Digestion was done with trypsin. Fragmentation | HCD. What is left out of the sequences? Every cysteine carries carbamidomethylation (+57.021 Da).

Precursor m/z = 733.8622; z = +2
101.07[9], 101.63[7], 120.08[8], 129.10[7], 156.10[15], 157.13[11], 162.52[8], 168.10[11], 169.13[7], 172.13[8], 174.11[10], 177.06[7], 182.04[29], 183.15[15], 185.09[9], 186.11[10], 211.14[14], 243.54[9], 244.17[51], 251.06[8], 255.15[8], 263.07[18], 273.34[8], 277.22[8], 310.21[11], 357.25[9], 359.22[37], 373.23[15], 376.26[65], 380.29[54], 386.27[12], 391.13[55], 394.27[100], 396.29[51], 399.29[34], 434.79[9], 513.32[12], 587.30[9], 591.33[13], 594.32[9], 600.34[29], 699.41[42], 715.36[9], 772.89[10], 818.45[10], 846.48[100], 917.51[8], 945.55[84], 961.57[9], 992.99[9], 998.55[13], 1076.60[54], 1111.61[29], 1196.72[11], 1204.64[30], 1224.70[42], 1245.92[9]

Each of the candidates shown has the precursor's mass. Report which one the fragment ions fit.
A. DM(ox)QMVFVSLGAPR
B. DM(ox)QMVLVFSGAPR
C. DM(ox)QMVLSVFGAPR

A: DM(ox)QMVFVSLGAPR.

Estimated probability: 99%
Assigned peaks:
  101.07 immonium Q
  120.08 immonium F
  255.15 y2-NH3
  263.07 b2
  391.13 b3
  513.32 y5
  594.32 y11-NH3^2
  600.34 y6
  699.41 y7
  846.48 y8
  945.55 y9
  1076.60 y10
  1204.64 y11